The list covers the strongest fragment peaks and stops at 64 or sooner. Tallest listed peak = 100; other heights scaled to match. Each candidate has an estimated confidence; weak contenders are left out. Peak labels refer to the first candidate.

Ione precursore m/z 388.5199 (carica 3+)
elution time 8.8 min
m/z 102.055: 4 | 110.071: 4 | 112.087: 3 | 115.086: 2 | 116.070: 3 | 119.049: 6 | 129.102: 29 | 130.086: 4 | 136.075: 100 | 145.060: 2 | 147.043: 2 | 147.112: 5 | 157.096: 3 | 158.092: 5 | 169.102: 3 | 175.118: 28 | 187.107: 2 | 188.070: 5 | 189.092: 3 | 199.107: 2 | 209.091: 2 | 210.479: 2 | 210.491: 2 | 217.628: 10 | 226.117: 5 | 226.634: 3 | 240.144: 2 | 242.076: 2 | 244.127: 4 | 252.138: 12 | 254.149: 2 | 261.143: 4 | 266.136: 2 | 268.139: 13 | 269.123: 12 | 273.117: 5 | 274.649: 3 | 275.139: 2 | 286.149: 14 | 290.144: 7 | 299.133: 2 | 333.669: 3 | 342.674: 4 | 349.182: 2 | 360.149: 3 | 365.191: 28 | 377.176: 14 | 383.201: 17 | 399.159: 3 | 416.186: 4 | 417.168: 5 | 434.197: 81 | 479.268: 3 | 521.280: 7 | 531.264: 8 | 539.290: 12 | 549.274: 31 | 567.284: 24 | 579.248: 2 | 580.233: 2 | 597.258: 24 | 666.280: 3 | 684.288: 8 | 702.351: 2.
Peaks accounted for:
175.118 y1 +R
290.144 y2 +D
377.176 y3 +S
189.092 y3++
434.197 y4 +G
597.258 y5 +Y
299.133 y5++
684.288 y6 +S
286.149 b2 +ER
383.201 b3 +P
567.284 b5 +PS
158.092 y1-NH3
273.117 y2-NH3
360.149 y3-NH3
416.186 y4-H2O
417.168 y4-NH3
209.091 y4-NH3++
579.248 y5-H2O
580.233 y5-NH3
666.280 y6-H2O
268.139 b2-H2O
269.123 b2-NH3
365.191 b3-H2O
549.274 b5-H2O
275.139 b5-H2O++
102.055 a1
539.290 a5
145.060 internal GS
112.087 Imm-R-NH3
136.075 Imm-Y
Proposed peptides: {"ERPPSYGSDR": 0.99}
Elemental formula: C48H74N16O18 | Calculated mass: 1162.5367 Da | Share of listed intensity explained: 75% | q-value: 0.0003 | Source protein: RNA-binding motif protein, X chromosome-like (LOC116299044, A0A6P8I4P2) | Position in protein: 190-199 | Precursor neutral mass: 1162.538 Da | Order not shown by the fragments: E1-R2

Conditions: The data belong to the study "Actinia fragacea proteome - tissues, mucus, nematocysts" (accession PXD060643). Sample: Actinia fragacea. Recorded for this sample: extract: SDT buffer protein extract, trypsin digest. Enzyme: trypsin. The instrument was Q Exactive HF.